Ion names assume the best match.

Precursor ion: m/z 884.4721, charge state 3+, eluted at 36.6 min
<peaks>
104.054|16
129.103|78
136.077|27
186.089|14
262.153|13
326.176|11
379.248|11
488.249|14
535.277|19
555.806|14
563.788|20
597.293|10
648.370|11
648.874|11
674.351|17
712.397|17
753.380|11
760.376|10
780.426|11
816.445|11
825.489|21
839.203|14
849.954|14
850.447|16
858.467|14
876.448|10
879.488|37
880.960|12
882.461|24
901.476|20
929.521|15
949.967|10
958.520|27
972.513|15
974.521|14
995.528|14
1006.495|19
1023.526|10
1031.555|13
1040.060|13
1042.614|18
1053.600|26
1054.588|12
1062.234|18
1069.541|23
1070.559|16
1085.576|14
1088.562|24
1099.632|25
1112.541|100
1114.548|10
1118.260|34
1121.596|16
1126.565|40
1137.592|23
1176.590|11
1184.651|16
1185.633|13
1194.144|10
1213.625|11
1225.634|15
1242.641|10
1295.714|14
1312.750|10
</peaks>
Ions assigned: 1069.541 is y11, 535.277 is y11++, 1126.565 is y12, 563.788 is y12++, 1225.634 is y13, 816.445 is b7, 929.521 is b8, 1042.614 is b9, 1099.632 is b10, 648.370 is b12++, 780.426 is y8-H2O, 104.054 is imm(M), 648.874 is b12++ isotope
Best candidate: ARINVFDILGPVMVGPSSSHTAGAVR (90%)
Mods: none
Precursor error: -2.6 ppm
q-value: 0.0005
Source protein: L-serine deaminase (DEACI_0847, A0A8S0WQN3)
Species: Acididesulfobacillus acetoxydans
Precursor neutral mass: 2650.394 Da
Residues the ladder does not order: A1-D7, P11-V12, P16-R26

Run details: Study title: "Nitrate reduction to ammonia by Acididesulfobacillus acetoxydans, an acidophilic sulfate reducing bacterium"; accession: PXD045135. The specimen is from Acididesulfobacillus acetoxydans. Recorded for this sample: strain: DSM 29876; material: cells; medium: anoxic basal medium with glycerol and yeast extract; time: mid-exponential phase; treatment: sulfate as electron acceptor (20 mM sulfate). Cleavage enzyme: trypsin. MS/MS on Orbitrap Exploris 480, fragmentation by HCD.